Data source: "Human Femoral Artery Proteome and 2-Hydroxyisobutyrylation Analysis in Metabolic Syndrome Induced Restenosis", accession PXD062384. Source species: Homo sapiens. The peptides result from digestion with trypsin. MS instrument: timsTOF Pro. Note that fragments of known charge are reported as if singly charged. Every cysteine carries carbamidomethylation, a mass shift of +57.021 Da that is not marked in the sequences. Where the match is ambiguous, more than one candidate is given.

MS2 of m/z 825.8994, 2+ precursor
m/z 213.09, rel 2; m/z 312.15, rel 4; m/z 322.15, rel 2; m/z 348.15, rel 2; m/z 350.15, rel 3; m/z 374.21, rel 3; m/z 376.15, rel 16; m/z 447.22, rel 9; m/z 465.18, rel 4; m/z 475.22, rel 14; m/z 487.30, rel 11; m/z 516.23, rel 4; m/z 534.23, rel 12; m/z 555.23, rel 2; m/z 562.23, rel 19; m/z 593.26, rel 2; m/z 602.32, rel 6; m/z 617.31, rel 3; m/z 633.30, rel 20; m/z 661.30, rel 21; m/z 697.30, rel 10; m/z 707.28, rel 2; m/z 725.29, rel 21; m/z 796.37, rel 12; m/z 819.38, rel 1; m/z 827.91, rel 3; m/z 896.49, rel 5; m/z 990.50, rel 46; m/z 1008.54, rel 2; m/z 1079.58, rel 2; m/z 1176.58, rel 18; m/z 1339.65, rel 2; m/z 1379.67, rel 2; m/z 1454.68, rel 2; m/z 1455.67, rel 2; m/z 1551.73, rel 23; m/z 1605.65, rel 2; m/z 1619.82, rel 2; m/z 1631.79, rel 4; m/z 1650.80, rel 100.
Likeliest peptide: VPDYWYPQDLQAR, very high, 99%
Modified residues: none
Chemical formula: C77H107N19O22
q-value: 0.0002
Source protein: Glutathione S-transferase theta-1 (GSTT1, P30711)
Neutral mass: 1649.784 Da
Stretches of unproven order: Y6-Q8, Q11-R13
Fragment ions:
m/z 312.15: b3
m/z 374.21: y3
m/z 376.15: internal PDY
m/z 447.22: a4
m/z 465.18: internal DYW
m/z 475.22: b4
m/z 487.30: y4
m/z 562.23: internal PDYW
m/z 602.32: y5
m/z 633.30: a5
m/z 661.30: b5
m/z 725.29: internal PDYWY
m/z 990.50: y8
m/z 1176.58: y9
m/z 1339.65: y10
m/z 1454.68: y11
m/z 1551.73: y12
m/z 1650.80: prec